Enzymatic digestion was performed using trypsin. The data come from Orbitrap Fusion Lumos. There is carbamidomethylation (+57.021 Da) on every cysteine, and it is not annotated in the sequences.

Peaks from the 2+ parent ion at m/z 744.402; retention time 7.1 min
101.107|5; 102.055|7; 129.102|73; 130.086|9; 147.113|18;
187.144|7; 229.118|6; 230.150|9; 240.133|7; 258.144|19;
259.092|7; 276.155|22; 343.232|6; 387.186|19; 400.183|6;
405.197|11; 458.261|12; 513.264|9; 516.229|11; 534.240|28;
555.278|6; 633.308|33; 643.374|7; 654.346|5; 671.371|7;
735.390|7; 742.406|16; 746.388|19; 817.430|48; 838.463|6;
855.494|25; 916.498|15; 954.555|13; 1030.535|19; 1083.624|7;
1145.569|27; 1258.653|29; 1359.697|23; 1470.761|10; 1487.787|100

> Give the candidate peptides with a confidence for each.
KTLDNVAIVEEEK (confidence 99%)

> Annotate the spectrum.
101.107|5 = a1; 102.055|7 = immonium E; 129.102|73 = y1-H2O; 130.086|9 = y1-NH3; 147.113|18 = y1;
187.144|7 = ?; 229.118|6 = int LD; 230.150|9 = b2; 240.133|7 = ?; 258.144|19 = y2-H2O;
259.092|7 = int EE; 276.155|22 = y2; 343.232|6 = b3; 387.186|19 = y3-H2O; 400.183|6 = int DNVA;
405.197|11 = y3; 458.261|12 = b4; 513.264|9 = ?; 516.229|11 = y4-H2O; 534.240|28 = y4;
555.278|6 = b5-NH3; 633.308|33 = y5; 643.374|7 = a6; 654.346|5 = b6-NH3; 671.371|7 = b6;
735.390|7 = prec-H2O 2+; 742.406|16 = b7; 746.388|19 = y6; 817.430|48 = y7; 838.463|6 = b8-NH3;
855.494|25 = b8; 916.498|15 = y8; 954.555|13 = b9; 1030.535|19 = y9; 1083.624|7 = ?;
1145.569|27 = y10; 1258.653|29 = y11; 1359.697|23 = y12; 1470.761|10 = ?; 1487.787|100 = prec

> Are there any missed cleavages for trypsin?
The chain stayed uncut after K1, which makes 1.

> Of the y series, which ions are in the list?
y1, y2, y3, y4, y5, y6, y7, y8, y9, y10, y11 and y12.